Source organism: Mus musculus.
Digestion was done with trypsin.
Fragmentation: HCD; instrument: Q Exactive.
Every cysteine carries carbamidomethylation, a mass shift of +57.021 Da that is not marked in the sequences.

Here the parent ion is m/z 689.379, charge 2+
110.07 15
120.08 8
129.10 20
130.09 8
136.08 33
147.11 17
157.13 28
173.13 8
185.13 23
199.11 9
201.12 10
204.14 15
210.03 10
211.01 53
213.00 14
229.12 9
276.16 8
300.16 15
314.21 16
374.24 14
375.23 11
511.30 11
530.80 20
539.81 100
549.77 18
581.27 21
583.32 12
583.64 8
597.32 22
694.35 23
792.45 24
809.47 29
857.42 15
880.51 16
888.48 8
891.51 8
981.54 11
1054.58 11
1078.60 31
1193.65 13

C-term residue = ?
Lysine (K).

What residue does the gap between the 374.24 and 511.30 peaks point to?
The distance between the peaks is 137.06, which fits the residue mass of histidine (H), 137.06.

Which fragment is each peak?
y(11)++ (539.81) | y(11) (1078.60) | y(8) (809.47) | a(2) (157.13) | b(2) (185.13) | y(12)++ (597.32) | y(11)-H2O++ (530.80) | y(1)-H2O (129.10) | y(1) (147.11) | y(9) (880.51) | immonium H (110.07) | b(3) (300.16) | y(2) (204.14) | y(4) (374.24) | y(10) (981.54) | y(5) (511.30) | int LD-CO (201.12) | int LD (229.12) | int PT (199.11) | y(1)-NH3 (130.09)

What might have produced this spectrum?
ALDPTAGQLHGLGK
Confidence in the match: secure, 99%

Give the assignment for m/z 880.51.
The peak at m/z 880.51 is y(9): the last 9 residues (AGQLHGLGK), charge 1+.